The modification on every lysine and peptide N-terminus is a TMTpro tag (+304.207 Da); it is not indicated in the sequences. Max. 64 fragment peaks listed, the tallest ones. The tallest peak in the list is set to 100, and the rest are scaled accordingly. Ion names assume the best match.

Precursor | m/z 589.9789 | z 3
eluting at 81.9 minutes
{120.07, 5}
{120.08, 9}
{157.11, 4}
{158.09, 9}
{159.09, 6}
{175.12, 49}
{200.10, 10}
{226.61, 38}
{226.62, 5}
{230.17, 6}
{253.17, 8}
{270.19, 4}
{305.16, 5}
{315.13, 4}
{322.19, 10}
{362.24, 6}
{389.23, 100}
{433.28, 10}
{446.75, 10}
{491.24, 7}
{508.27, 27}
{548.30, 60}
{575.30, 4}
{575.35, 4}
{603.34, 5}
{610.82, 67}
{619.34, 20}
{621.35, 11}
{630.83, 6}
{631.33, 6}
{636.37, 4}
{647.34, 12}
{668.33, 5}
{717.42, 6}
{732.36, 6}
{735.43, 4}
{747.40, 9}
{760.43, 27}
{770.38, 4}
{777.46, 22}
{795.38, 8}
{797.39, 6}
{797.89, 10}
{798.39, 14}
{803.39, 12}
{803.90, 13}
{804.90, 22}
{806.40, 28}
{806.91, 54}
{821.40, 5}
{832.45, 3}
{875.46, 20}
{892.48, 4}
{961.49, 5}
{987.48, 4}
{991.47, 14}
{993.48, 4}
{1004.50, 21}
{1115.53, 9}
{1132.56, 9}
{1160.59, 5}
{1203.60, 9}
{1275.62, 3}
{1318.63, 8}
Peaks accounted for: y1 (175.12); y2 (322.19); y3 (508.27); y5 (777.46); y5^2+ (389.23); y6 (892.48); y6^2+ (446.75); y8^2+ (575.30); y9^2+ (610.82); y10^2+ (668.33); b1 (362.24); b2 (433.28); b3 (548.30); b4 (619.34); b5 (747.40); b7 (991.47); b9^2+ (630.83); y1-H2O (157.11); y1-NH3 (158.09); y2-NH3 (305.16); y3-NH3 (491.24); y4-NH3 (647.34); y5-NH3 (760.43); y6-NH3 (875.46); y7-NH3 (1004.50); y8-NH3 (1132.56); y9-NH3 (1203.60); y10-NH3 (1318.63); internal-AQ (200.10); internal-LR (270.19); internal-DAQ (315.13); internal-LRWF (603.34); F immonium (120.08); W immonium (159.09); b9^2+ isotope (631.33)
Peptide: GADAQEDLRWFR (almost certain)
PTMs: only the fixed ones; Elemental formula: C72[13C]7H119N21[15N]2O23; Intensity explained: 66%; Protein: Protein kinase C and casein kinase substrate in neurons protein 1 (Pacsin1, Q61644); Position in protein: 274-285; Measured neutral mass: 1766.915 Da

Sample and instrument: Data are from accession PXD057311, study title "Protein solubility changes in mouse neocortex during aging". Taxonomy: Mus musculus. Experimental condition: run type: fraction series; material: neocortex; fraction: basic pH fraction 64. The enzyme used for digestion was trypsin. Acquisition: HCD on Orbitrap Exploris 480.